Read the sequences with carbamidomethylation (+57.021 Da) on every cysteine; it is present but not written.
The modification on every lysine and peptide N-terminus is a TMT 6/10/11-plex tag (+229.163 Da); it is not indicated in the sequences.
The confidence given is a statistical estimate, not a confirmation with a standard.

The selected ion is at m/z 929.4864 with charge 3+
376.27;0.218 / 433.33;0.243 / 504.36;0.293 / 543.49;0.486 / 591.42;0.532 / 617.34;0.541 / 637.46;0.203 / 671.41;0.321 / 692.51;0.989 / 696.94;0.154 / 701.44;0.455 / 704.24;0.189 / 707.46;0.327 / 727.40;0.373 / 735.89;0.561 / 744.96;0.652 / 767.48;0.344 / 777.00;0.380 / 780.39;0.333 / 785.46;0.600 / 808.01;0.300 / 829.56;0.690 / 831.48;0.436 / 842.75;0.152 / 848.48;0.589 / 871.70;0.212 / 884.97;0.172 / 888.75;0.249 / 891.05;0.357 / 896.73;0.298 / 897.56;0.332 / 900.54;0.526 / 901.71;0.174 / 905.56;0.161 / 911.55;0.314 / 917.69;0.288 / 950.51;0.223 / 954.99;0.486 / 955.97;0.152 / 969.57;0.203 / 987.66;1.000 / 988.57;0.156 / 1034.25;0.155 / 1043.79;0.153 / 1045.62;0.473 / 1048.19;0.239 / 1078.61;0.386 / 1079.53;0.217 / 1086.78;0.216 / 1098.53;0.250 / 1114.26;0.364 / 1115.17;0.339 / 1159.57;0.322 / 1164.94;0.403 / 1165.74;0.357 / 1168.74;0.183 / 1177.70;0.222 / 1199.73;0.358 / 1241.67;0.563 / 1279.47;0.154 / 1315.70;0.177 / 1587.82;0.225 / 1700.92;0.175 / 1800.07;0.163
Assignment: EAIQCVDNNQSVLVSAHTSAGK
Chance of being right: 99%
Other contenders: nothing close
Mass error: -2.2 ppm | Taxon: Homo sapiens | Measured neutral mass: 2785.437 Da
What each peak is: y(1) at 376.27, y(2) at 433.33, y(3) at 504.36, b(3) or y(14)^3+ at 543.49, y(4) at 591.42, b(9)^2+ at 637.46, b(4) at 671.41, y(5) at 692.51, b(11)-18^2+ at 735.89, b(11)^2+ at 744.96, b(12)-18^2+ at 785.46, y(6) at 829.56, b(5) at 831.48, y(15)^2+ at 871.70, y(7) or b(14)^2+ at 900.54, y(8)-18 or y(17)-18^2+ at 969.57, y(8) at 987.66, y(8) 13C at 988.57, b(7) at 1045.62, b(17)^2+ at 1048.19, y(9) at 1086.78, b(18)^2+ at 1098.53, b(8) at 1159.57, b(20)-18^2+ at 1168.74, b(20)^2+ at 1177.70, y(10) at 1199.73, b(12) at 1587.82, b(13) at 1700.92, b(14) at 1800.07

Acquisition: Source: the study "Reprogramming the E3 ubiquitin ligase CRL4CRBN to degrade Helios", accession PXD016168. Species sampled: Homo sapiens. Experimental condition: run type: fraction series; strain: Jurkat; material: cells; health: T-cell acute lymphoblastic leukemia cell line; time: 4 hours; tmt channels: vehicle (DMSO) x3, ALV1 1 µM, ALV2 1 µM; fraction: 17. Digest: trypsin. Spectra were recorded on Orbitrap Fusion Lumos using CID fragmentation. MS2 resolution: low (0.5 m/z tolerance).